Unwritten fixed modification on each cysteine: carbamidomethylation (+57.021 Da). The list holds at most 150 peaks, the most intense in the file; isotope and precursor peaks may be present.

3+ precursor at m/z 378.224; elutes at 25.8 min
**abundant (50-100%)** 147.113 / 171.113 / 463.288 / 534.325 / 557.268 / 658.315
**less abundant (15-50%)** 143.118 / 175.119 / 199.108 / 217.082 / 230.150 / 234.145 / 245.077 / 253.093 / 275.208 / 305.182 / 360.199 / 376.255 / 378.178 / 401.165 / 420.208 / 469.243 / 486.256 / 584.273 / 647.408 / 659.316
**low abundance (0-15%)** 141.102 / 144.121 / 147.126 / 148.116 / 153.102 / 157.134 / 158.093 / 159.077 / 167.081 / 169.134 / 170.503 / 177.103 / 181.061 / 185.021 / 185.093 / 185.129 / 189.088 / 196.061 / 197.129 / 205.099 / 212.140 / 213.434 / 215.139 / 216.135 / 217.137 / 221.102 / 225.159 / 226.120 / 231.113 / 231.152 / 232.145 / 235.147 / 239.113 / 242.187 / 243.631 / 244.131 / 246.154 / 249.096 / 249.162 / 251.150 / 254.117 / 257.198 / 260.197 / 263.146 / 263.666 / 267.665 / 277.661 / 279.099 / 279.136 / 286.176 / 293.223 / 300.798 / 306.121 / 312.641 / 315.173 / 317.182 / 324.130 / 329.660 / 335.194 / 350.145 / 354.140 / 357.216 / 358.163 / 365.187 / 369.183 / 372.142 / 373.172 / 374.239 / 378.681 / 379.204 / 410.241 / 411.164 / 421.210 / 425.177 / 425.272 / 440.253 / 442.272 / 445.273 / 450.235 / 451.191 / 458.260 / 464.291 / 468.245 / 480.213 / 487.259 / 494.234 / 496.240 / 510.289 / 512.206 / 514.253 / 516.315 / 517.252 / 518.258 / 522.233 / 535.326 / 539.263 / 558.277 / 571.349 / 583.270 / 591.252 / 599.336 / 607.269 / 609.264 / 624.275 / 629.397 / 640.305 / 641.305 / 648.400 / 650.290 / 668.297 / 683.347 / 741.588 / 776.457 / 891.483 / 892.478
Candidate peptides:
1. LKDELASTKK - 99%
Modified residues: none
Theoretical neutral mass: 1131.6499 Da
Bond coverage: 9 of 9
Organism: Rattus norvegicus
Precursor neutral mass: 1131.650 Da
Residues the ladder does not order: none
Fragment annotation: 147.113: y1 | 275.208: y2 | 376.255: y3 | 463.288: y4 | 232.145: y4 2+ | 534.325: y5 | 267.665: y5 2+ | 647.408: y6 | 776.457: y7 | 891.483: y8 | 510.289: y9 2+ | 242.187: b2 | 357.216: b3 | 486.256: b4 | 243.631: b4 2+ | 599.336: b5 | 257.198: y2-H2O | 445.273: y4-H2O | 516.315: y5-H2O | 629.397: y6-H2O | 225.159: b2-NH3 | 468.245: b4-H2O | 458.260: a4 | 317.182: internal-STK | 358.163: internal-DEL | 373.172: internal-KDE | 148.116: y1 iso1 | 464.291: y4 iso1 | 487.259: b4 iso1 | 535.326: y5 iso1 | 892.478: y8 iso1

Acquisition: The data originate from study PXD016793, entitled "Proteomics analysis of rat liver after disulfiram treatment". Organism of origin: Rattus norvegicus. Experimental condition: strain: Sprague-Dawley; material: liver; treatment: disulfiram; dose: 100 mg/kg body weight; medium: standard diet; time: 12 weeks. Digestion protease: trypsin. Measured on Q Exactive (HCD).